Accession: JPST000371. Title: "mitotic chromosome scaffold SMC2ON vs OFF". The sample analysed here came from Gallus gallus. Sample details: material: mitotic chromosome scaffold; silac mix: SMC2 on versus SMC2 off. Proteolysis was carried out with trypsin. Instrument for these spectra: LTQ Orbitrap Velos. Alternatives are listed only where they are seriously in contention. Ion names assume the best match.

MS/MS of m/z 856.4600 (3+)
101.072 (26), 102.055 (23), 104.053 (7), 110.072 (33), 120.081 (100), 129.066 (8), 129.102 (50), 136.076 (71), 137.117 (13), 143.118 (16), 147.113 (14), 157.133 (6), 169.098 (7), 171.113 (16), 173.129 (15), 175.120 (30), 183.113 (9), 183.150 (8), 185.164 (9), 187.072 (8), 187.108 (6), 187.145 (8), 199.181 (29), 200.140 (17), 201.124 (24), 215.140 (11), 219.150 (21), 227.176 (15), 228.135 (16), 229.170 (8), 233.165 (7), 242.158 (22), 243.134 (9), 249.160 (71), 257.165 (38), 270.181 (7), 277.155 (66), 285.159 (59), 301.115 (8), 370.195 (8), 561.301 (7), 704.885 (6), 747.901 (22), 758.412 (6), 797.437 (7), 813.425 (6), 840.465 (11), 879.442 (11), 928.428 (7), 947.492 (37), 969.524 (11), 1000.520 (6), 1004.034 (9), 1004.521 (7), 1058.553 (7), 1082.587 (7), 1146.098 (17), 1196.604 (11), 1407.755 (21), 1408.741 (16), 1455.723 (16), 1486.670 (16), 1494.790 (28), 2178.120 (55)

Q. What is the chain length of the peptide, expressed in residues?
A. It has 23 residues.

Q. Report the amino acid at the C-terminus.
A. Lysine, symbol K.

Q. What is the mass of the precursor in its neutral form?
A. The expression (m/z − 1.00728) × 3 evaluates to 2566.358 Da.

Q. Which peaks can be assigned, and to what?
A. y2 +SK[Label:13C(6)15N(2)] = 242.158, y7 = 840.465, y8 +E = 969.524, y9 +L = 1082.587, y12 +PLD = 1407.755, y13 +S = 1494.790, y13^2+ = 747.901, y14^2+ +V = 797.437, y17^2+ +GEN = 947.492, y18^2+ +L = 1004.034, y20 +GN = 2178.120, y21^2+ +I = 1146.098, b2 +LY = 277.155, b5 +IGN = 561.301, y1-H2O = 137.117, a2 = 249.160, int. IG-CO = 143.118, int. VS-H2O = 169.098, int. IG = 171.113, int. SL-CO = 173.129, int. SL-H2O = 183.113, int. GE = 187.072, int. VS = 187.108, int. NL-CO = 200.140, int. SL = 201.124, int. LE-CO = 215.140, int. NL = 228.135, int. LE = 243.134, int. GEN = 301.115, imm E = 102.055, imm F = 120.081, imm Y = 136.076

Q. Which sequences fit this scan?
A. LYIGNLGENVSPLDLESLFK[Label:13C(6)15N(2)]DSK[Label:13C(6)15N(2)]
ID confidence: 99%
Next best: none found

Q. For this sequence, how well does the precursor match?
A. Calculation gives m/z 856.4573, hence an error of +3.1 ppm.

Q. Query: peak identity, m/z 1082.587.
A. m/z 1082.587 is labelled y9, which refers to the last 9 residues (LESLFKDSK), charge 1+.

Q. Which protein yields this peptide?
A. Insulin-like growth factor 2 mRNA-binding protein 3 (IGF2BP3, Q5ZLP8), residues 4 to 26.

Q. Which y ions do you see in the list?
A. y2, y7, y8, y9, y12, y13, y14, y17, y18, y20 and y21.